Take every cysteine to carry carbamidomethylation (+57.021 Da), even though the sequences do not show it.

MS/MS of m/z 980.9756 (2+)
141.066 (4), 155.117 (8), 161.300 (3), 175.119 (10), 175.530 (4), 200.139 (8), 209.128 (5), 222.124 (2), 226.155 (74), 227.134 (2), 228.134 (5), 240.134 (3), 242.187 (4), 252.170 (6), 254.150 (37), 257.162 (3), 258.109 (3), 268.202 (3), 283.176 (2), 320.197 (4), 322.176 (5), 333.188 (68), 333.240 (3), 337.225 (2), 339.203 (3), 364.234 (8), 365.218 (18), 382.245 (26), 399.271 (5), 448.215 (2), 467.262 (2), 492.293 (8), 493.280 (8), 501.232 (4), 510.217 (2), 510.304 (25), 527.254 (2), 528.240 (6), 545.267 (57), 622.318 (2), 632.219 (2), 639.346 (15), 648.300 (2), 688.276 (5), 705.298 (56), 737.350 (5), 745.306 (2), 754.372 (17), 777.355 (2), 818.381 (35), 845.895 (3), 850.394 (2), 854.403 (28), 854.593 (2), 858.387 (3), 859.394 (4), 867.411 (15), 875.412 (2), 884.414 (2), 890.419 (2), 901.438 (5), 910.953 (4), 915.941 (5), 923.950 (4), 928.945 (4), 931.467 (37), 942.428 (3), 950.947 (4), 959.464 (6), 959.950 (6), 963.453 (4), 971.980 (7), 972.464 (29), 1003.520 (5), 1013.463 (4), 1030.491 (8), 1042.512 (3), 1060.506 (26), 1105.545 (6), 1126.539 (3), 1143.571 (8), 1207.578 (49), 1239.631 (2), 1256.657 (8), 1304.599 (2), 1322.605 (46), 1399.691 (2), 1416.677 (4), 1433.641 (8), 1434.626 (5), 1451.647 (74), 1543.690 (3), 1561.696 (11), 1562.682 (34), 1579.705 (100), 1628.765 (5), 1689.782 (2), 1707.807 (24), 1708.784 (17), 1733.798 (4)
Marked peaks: y1 175.119; y3 333.188; y4 448.215; y5 545.267; y6 705.298; y7 818.381; y8 931.467; y9 1060.506; y10 1207.578; y11 1322.605; y12 1451.647; y13 1579.705; y14 1707.807; y14²⁺ 854.403; y15²⁺ 910.953; b1 141.066; b2 254.150; b3 382.245; b4 510.304; b5 639.346; b6 754.372; b7 901.438; b8 1030.491; b9 1143.571; b10 1256.657; b11 1416.677; b13 1628.765; y5-H2O 527.254; y5-NH3 528.240; y6-NH3 688.276; y11-H2O 1304.599; y12-H2O 1433.641; y12-NH3 1434.626; y13-H2O 1561.696; y13-NH3 1562.682; y14-H2O 1689.782; y14-NH3²⁺ 845.895; b3-H2O 364.234; b3-NH3 365.218; b4-H2O 492.293; b4-NH3 493.280; b5-NH3 622.318; b6-NH3 737.350; b7-NH3 884.414; b8-NH3 1013.463; b9-NH3 1126.539; b10-NH3 1239.631; a2 226.155; p-NH3²⁺ 972.464; internal LK 242.187; internal KQ 257.162; internal QE 258.109; internal KQED 501.232
Peptide: [Delta:H(2)C(2)]-NLKQEDFELLCPDGTR (0.75)

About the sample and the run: Organism of origin: Mus musculus. The sample: genotype: wild type; material: platelet releasate; treatment: thrombin 0.5 U/ml; time: 5 min; sex: male. Digest: trypsin. Mass spectrometer: Q Exactive HF. Fragmentation method: HCD.